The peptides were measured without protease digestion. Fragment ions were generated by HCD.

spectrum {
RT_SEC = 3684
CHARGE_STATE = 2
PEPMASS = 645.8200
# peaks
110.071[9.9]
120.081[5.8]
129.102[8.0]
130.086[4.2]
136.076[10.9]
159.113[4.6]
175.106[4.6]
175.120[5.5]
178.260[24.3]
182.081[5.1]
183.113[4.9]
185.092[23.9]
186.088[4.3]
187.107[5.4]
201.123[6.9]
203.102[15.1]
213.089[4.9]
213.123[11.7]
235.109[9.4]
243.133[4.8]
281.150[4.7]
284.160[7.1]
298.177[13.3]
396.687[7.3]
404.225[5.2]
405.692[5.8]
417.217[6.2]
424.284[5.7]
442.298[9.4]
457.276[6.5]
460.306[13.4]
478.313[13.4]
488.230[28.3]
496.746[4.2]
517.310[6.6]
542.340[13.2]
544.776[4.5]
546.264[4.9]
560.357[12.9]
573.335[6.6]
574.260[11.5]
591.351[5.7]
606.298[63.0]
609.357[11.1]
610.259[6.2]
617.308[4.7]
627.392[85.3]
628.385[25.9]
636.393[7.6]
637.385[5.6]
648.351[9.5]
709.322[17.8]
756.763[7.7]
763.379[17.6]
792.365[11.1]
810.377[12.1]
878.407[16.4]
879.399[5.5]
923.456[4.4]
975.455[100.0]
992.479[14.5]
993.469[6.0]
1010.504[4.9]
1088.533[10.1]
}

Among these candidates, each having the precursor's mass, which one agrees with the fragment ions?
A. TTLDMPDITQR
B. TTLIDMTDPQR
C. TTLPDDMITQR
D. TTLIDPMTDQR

Which one? C, TTLPDDMITQR. Matched b and y ions stand at 8 for A, 6 for B, 11 for C and 6 for D.

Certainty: confident
Fragment matches:
  175.106 a(2)
  175.120 y(1)
  185.092 b(2)-H2O
  203.102 b(2)
  298.177 b(3)-H2O
  404.225 y(3)
  488.230 y(8)^2+
  517.310 y(4)
  544.776 y(9)^2+
  648.351 y(5)
  763.379 y(6)
  878.407 y(7)
  975.455 y(8)
  1088.533 y(9)